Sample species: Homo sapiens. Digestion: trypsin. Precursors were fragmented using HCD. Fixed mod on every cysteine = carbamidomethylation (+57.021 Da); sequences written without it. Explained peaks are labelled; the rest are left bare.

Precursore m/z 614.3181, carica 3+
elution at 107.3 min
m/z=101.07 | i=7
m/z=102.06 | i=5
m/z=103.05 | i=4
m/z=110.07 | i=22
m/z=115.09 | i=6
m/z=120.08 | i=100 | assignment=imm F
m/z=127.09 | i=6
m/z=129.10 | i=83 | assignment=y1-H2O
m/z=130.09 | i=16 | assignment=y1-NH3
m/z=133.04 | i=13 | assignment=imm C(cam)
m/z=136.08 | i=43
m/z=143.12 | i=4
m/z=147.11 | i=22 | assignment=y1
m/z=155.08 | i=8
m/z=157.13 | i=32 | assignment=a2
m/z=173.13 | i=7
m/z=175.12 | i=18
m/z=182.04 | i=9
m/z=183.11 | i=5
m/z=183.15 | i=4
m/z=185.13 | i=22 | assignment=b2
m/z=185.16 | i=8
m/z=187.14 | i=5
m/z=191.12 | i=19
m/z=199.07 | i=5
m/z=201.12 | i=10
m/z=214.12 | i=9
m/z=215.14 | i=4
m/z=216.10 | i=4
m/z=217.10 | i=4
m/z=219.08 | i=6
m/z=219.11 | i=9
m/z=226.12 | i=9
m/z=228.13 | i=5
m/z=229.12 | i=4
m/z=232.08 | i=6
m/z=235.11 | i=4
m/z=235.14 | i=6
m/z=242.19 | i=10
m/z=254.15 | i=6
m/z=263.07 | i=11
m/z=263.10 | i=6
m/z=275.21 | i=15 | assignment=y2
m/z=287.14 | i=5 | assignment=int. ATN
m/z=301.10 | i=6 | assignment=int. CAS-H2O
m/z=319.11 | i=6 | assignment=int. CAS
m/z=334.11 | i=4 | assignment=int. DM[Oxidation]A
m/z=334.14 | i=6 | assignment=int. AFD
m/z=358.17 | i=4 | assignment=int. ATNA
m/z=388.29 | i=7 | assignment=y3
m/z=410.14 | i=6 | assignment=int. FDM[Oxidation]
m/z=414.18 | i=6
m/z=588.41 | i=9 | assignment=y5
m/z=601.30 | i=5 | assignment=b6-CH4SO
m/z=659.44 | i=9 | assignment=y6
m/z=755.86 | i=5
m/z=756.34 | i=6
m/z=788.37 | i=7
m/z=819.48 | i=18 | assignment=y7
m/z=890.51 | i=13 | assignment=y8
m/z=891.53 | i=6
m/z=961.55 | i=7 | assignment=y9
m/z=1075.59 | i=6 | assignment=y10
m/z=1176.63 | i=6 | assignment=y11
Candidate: LAFDM[Oxidation]ATNAACASLLKK [99%]
Precursor mass error: +5.5 ppm
Bond coverage: 11 of 16
From protein: Osteoclast-stimulating factor 1 (OSTF1, Q92882)
Position in protein: 175-191
Neutral mass: 1839.932 Da
Residues whose order the peaks leave open: L1-A2, F3-A6, S13-L14